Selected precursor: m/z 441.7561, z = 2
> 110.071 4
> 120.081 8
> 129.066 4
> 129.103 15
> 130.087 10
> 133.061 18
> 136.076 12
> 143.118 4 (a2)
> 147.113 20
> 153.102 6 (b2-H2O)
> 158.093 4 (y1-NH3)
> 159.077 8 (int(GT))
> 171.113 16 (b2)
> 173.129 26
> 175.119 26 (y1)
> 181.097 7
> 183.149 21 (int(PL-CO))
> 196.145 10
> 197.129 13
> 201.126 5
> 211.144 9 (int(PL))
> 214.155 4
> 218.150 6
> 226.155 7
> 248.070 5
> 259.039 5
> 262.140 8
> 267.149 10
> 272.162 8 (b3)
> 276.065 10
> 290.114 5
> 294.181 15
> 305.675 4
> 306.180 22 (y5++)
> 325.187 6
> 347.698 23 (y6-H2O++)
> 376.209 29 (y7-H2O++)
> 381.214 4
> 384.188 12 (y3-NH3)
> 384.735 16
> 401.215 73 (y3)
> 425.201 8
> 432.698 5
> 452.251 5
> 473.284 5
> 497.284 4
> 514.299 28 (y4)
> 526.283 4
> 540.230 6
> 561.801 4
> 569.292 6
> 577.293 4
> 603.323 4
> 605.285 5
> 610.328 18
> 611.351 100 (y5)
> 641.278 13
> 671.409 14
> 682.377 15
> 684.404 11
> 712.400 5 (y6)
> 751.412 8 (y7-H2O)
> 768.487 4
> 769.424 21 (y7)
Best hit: LGTPLPER
Reliability: almost certain, 99%
Also possible: none
Elemental formula: C39H67N11O12
Monoisotopic mass: 881.4971 Da
Precursor mass error: +0.7 ppm
Bond coverage: 6 of 7
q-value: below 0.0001
Precursor neutral mass: 881.498 Da
Residues whose order the peaks leave open: P6-E7

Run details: This sample is of Moorella thermoacetica ATCC 39073 origin. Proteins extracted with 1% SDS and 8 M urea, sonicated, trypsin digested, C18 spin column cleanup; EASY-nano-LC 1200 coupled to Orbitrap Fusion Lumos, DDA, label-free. Conditions of this sample: strain: ATCC 39073. The protease used was trypsin. Instrument: Orbitrap Fusion Lumos; fragmentation: HCD.